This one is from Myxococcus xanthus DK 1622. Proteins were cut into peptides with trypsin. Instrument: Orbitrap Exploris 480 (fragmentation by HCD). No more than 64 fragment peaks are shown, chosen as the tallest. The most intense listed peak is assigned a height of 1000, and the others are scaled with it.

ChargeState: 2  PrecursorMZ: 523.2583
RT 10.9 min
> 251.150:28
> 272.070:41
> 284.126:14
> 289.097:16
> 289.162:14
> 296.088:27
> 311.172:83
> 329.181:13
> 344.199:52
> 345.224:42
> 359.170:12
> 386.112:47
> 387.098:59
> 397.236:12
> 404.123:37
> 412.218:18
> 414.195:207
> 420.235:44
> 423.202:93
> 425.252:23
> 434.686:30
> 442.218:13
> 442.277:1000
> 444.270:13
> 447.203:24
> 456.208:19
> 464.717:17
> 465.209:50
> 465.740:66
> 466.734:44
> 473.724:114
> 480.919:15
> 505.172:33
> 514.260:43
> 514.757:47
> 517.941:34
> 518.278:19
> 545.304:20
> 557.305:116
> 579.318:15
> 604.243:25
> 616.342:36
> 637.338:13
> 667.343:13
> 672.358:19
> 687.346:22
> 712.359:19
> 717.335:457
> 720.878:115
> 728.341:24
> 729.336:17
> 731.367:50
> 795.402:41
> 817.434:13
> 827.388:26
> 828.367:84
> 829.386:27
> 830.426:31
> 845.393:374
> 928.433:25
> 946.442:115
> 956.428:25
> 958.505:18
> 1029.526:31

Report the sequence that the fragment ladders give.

Neutral precursor mass: 1044.502 Da, from m/z 523.2583 at charge 2+.

y ladder as read from the C-terminus, with water plus a proton (19.018) as the base:
y(n) 345.224: +326.206 = a stretch that the mass alone does not identify
y(n) 442.277: +97.053 = P
y(n) 557.305: +115.028 = D
y(n) 717.335: +160.030 = C(+57.02)
y(n) 845.393: +128.058 = Q
y(n) 946.442: +101.049 = T
The last y ion falls 99.07 short of MH+, which corresponds to V

b series from the N-terminal end, starting value H+ (1.007):
b(n) 329.181: +328.174 = a stretch that the mass alone does not identify
b(n) 604.243: +275.062 = a gap consistent with C(+57.02) + D

Sequence with mass gaps: VTQC(cam)DP[326.206].

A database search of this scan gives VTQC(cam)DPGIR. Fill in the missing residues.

326.206 Da is GIR, whose residues add up to 326.207.
Whole peptide: calculated 1044.502 Da, measured 1044.502.

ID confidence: confident
Peaks accounted for: 289.097 (internal QC(cam)) | 311.172 (b3-H2O) | 329.181 (b3) | 345.224 (y3) | 359.170 (y6^2) | 404.123 (internal QC(cam)D) | 414.195 (y7-H2O^2) | 423.202 (y7^2) | 425.252 (y4-NH3) | 442.277 (y4) | 464.717 (y8-H2O^2) | 465.209 (y8-NH3^2) | 473.724 (y8^2) | 505.172 (internal TQC(cam)D) | 557.305 (y5) | 604.243 (b5) | 717.335 (y6) | 827.388 (y7-H2O) | 828.367 (y7-NH3) | 845.393 (y7) | 928.433 (y8-H2O) | 946.442 (y8)
Likely interfering peptide: KPADKAQVDAELQR (3+), giving 412.218 (b4) | 545.304 (y4) | 616.342 (y5) | 731.367 (y6) | 1029.526 (y9)